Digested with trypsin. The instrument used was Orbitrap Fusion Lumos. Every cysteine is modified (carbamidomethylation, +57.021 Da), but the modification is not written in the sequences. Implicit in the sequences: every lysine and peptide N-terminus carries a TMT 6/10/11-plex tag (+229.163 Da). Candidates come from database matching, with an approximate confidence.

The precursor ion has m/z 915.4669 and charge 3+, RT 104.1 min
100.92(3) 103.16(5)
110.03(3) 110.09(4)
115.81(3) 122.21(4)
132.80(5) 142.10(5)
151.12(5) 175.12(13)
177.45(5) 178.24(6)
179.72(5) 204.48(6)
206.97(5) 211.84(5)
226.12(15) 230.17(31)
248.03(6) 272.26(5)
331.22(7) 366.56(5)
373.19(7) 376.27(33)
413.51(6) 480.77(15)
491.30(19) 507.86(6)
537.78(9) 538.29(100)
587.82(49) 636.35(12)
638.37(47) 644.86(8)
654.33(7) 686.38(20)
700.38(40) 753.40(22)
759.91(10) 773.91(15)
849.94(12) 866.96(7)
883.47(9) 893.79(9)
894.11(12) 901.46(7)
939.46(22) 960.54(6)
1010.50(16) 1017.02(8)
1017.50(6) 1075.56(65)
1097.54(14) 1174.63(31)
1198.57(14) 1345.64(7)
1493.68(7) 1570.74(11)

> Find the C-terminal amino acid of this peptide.
Residue: lysine (K).

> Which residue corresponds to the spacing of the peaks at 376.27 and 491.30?
Subtraction gives 115.03, which matches the residue mass of aspartate (D) (115.03).

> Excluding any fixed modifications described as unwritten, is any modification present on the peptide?
Yes, the peptide bears deamidation on N15.

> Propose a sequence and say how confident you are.
EKEDDVPQFTSAGEN[+0.9840]FDK - very high, 98%

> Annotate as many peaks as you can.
{"226.12": "int PQ", "230.17": "cleaved tag", "331.22": "a1", "373.19": "int PQF", "376.27": "y1", "480.77": "b4^2", "491.30": "y2", "538.29": "b5^2", "587.82": "b6^2", "636.35": "b7^2", "638.37": "y3", "700.38": "b8^2", "753.40": "y4", "773.91": "b9^2", "939.46": "y6", "960.54": "b4", "1010.50": "y7", "1075.56": "b5", "1097.54": "y8", "1174.63": "b6", "1198.57": "y9", "1345.64": "y10", "1570.74": "y12"}

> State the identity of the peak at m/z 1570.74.
The signal at m/z 1570.74 corresponds to y12, namely the last 12 residues (PQFTSAGENFDK), charge 1+.